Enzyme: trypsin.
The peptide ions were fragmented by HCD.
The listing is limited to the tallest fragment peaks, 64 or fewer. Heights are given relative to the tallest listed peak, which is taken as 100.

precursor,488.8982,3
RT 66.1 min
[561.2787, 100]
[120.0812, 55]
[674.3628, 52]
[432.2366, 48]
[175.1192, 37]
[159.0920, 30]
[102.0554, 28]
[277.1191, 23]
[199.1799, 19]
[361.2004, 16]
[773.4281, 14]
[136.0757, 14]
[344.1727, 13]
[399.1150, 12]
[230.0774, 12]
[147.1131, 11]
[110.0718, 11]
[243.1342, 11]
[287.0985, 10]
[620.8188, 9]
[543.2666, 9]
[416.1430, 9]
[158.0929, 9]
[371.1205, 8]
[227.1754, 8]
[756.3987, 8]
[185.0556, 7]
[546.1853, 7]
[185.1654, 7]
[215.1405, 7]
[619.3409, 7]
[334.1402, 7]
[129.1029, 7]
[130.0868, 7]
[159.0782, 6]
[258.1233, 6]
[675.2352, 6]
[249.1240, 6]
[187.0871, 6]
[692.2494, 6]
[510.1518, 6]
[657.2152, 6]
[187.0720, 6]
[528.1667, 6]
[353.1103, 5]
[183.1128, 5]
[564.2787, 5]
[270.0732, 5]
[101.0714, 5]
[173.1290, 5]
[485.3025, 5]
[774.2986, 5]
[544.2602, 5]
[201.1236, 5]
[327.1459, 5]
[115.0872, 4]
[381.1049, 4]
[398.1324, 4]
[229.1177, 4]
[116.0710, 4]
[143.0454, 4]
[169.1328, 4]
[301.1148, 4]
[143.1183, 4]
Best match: DNGEFEVIEAWR (confidence 99%)
PTMs: none | Intensity explained: 73% | Measured neutral mass: 1463.673 Da | Order taken from the database: D1-N2, F5-E6
Peak annotations: 102.0554 [imm E], 120.0812 [imm F], 158.0929 [y1-NH3], 159.0782 [internal-GE-CO], 159.0920 [imm W], 175.1192 [y1], 187.0720 [internal-GE], 201.1236 [internal-EV-CO], 215.1405 [internal-IE-CO], 229.1177 [internal-EV], 230.0774 [b2], 243.1342 [internal-IE], 249.1240 [internal-EF-CO], 258.1233 [internal-AW], 270.0732 [b3-NH3], 277.1191 [internal-EF], 287.0985 [b3], 301.1148 [internal-NGE], 334.1402 [internal-GEF], 344.1727 [y2-NH3], 361.2004 [y2], 398.1324 [b4-H2O], 399.1150 [b4-NH3], 416.1430 [b4], 432.2366 [y3], 543.2666 [y4-H2O], 546.1853 [b5-NH3], 561.2787 [y4], 674.3628 [y5], 692.2494 [b6], 756.3987 [y6-NH3], 773.4281 [y6], 774.2986 [b7-NH3]